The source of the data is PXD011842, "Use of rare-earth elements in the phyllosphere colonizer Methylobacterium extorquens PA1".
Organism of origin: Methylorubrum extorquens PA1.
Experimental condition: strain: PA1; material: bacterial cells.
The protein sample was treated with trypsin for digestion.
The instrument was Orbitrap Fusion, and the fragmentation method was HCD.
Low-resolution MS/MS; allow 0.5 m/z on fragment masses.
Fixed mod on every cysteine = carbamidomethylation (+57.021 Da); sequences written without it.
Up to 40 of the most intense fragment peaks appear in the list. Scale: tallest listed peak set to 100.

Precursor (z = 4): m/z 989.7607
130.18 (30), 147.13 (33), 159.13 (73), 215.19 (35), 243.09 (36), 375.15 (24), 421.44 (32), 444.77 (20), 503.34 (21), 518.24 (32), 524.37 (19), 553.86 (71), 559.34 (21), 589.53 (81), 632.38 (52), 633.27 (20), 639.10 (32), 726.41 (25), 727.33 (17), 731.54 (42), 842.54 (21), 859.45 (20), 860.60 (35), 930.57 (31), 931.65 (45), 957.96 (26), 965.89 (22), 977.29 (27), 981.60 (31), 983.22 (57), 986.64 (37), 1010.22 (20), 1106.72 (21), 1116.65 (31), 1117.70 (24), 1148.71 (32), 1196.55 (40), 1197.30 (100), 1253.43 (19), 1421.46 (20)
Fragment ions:
y1 +K: 147.13
y3 +DL: 375.15
y4 +Q: 503.34
y5 +E: 632.38
y6 +V: 731.54
y7 +Q: 859.45
y8 +A: 930.57
y9 +W: 1116.65
y21^2: 1196.55
y22^2 +L: 1253.43
b2 +EL: 243.09
b13^2: 726.41
y1-NH3: 130.18
y7-NH3: 842.54
b5-H2O: 524.37
a2: 215.19
immonium W: 159.13
y5 iso1: 633.27
y9 iso1: 1117.70
Ranking: {"ELLDALDGKYAFDLPPSLVHQEFAAVWAQVEQDLK": "90%"}
Monoisotopic mass: 3955.0044 Da
Precursor error: +2.4 ppm
Explained intensity: 43%
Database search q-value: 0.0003
Measured neutral mass: 3955.014 Da
Order not shown by the fragments: E1-L2, L3-D13, P15-V26, D33-L34